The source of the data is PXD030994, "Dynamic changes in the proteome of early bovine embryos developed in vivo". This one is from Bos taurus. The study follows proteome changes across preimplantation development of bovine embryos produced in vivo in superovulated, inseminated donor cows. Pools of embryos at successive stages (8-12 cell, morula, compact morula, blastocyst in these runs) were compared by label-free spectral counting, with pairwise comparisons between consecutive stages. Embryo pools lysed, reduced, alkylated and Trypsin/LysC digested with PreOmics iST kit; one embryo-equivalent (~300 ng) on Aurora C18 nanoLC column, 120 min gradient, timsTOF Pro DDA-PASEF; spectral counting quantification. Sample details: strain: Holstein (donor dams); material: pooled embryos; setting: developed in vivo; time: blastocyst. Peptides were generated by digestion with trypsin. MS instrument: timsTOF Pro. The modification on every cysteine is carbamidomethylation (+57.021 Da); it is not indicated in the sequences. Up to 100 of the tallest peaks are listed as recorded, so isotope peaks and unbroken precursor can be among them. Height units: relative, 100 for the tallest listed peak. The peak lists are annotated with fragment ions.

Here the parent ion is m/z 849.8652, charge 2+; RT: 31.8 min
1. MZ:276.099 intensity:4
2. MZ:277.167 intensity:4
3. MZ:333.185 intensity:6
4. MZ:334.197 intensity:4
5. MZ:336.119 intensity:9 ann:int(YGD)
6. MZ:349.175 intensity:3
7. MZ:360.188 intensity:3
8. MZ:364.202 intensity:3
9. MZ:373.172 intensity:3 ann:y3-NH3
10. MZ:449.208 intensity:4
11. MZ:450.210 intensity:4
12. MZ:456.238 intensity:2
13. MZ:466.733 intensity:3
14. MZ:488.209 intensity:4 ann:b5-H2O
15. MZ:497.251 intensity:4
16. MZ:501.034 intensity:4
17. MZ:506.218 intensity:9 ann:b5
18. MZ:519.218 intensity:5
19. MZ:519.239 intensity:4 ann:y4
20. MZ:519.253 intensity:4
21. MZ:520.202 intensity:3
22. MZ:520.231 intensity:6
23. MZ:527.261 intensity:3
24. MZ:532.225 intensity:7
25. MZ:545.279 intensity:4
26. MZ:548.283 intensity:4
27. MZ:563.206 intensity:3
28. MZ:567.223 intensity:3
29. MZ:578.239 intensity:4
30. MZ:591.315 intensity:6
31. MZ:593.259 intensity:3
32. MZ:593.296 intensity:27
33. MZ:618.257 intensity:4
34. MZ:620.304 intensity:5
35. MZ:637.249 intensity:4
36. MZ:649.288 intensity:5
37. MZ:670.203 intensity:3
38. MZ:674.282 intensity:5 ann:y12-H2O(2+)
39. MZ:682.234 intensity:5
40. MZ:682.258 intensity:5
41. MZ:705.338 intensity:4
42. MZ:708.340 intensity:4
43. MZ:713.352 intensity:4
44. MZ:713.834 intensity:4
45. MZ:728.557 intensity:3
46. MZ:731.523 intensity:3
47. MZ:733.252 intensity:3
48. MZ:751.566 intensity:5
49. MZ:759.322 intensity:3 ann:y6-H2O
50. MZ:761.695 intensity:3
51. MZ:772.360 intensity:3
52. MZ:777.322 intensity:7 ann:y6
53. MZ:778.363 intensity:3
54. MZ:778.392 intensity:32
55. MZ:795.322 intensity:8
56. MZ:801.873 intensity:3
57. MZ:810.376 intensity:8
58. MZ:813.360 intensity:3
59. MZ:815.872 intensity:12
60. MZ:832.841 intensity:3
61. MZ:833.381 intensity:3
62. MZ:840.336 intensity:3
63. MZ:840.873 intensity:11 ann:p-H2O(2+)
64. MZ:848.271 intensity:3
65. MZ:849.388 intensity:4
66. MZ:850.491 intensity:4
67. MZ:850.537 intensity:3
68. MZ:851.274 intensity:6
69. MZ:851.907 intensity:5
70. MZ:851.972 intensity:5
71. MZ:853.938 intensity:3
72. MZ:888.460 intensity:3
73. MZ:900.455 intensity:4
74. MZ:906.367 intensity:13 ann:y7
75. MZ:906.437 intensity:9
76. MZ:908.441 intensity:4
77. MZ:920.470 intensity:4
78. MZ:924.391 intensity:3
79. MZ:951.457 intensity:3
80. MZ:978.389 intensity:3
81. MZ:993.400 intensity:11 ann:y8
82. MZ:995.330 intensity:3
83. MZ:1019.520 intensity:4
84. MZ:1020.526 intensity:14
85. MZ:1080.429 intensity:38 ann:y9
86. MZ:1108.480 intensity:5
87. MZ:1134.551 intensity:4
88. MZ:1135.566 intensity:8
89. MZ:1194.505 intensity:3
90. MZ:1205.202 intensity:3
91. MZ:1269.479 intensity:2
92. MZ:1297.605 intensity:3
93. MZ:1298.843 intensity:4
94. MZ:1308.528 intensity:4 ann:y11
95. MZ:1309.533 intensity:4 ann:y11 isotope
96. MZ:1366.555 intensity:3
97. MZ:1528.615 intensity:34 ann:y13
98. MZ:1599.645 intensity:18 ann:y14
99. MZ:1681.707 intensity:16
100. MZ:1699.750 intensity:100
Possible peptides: {"VAYGDLSSEEEEENK": "99%"}
PTMs: none
Calculated monoisotopic mass: 1697.7268 Da
Error: -6.4 ppm
Cleavages seen: 9 of 14
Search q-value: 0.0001
Protein: E3 ubiquitin-protein ligase RNF113A (RNF113A, Q67ER4)
Taxon: Bos taurus
Residues the ladder does not order: Y3-G4, E12-K15